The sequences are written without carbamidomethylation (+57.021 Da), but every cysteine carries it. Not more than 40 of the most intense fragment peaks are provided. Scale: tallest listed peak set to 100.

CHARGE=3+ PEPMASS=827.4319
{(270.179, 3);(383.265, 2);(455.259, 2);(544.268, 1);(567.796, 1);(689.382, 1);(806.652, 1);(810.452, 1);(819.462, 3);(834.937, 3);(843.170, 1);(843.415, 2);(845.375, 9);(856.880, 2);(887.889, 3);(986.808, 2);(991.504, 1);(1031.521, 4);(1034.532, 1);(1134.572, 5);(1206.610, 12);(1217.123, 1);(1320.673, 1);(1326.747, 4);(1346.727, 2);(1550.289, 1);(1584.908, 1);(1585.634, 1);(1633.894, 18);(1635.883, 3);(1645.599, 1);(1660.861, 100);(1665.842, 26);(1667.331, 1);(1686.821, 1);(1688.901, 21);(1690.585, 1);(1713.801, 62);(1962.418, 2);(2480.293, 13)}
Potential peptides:
#1 IYSSQNNTIILVTDQTGAETLAK: uncertain, 55%
#2 anything else: uncertain, 45%
Observed mass: 2479.274 Da
What each peak is: 689.38 y7; 567.80 y11^2+; 1134.57 b10; 1346.73 b12; 2480.29 parent

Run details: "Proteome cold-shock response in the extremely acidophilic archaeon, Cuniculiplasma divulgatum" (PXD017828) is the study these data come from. The sample was obtained from Cuniculiplasma divulgatum. The sample: strain: S5 (JCM 30642T); material: cells; medium: modified DSMZ medium 88. Proteins were digested with trypsin.